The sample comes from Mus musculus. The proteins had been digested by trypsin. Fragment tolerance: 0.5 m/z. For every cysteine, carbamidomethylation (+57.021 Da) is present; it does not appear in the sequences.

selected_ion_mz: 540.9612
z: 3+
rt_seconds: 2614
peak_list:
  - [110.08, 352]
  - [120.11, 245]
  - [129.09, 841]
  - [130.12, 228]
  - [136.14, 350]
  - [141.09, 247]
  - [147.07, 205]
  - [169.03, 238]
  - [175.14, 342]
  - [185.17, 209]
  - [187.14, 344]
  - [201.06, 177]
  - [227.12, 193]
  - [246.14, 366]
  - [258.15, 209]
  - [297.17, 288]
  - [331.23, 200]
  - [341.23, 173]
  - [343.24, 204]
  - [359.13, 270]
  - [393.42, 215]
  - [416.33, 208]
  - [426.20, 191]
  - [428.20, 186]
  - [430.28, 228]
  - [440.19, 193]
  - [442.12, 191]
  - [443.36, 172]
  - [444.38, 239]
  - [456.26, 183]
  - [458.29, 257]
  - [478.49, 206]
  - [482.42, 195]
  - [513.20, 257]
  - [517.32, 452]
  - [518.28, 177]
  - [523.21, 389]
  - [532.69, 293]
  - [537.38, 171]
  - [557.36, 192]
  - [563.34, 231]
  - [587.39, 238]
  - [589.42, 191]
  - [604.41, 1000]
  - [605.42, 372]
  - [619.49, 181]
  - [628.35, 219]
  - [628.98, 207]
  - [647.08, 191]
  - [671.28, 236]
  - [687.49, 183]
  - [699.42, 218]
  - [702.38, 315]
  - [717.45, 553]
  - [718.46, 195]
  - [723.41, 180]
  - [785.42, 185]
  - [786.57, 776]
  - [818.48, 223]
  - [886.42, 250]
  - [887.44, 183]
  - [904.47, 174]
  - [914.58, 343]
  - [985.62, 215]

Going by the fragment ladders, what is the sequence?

Precursor m/z = 540.9612, charge = 3+, neutral mass = 1619.862 Da.

From the C-terminus, the y series, with water plus one proton (19.018) as its origin:
y1 147.07: +128.05 = K/Q
y2 246.14: +99.07 = V
y4 416.33: +170.19 = tentatively A + V, or G + L/I, order unknown
y5 517.32: +100.99 = T
y6 604.41: +87.09 = S
y7 717.45: +113.04 = L/I
y8 818.48: +101.03 = T
Gap between the last y ion and the whole peptide (MH+): 802.39 = a gap that this step does not resolve

For the b series, read from the N-terminus and start from a proton (1.007):
b2 258.15: +257.14 = tentatively A + W, or C(+57.02) + P, or E + K/Q, or R + T, order unknown
b4 458.29: +200.14 = tentatively A + E, or L/I + S, or T + V, order unknown
b5 587.39: +129.10 = E
b6 702.38: +114.99 = D
b8 904.47: +202.09 = tentatively A + M, or D + S, or T + T, order unknown

Between the cleavages of b 702.38 and y 818.48, by the precursor mass: 101.02 = T

What the steps support is (257.14 Da)(200.14 Da)EDTTLST(170.19 Da)V(K/Q); they leave the rest open. L stands for leucine or isoleucine, which have the same mass.

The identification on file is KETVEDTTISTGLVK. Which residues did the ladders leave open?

KE accounts for the 257.14 gap (calc. 257.138).
TV accounts for the 200.14 gap (calc. 200.116).
GL accounts for the 170.19 gap (calc. 170.106).
Whole peptide: calculated 1619.862 Da, measured 1619.862.

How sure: 99%
Ion assignments:
604.41 y6
129.09 y1-H2O
717.45 y7
517.32 y5
605.42 y6 M+1
246.14 y2
702.38 b6
458.29 b4
886.42 b8-H2O
587.39 b5
430.28 a4
818.48 y8
258.15 b2
416.33 y4
147.07 y1
331.23 a3
718.46 y7 M+1
887.44 b8-H2O M+1
518.28 y5 M+1
904.47 b8
341.23 y3-H2O or b3-H2O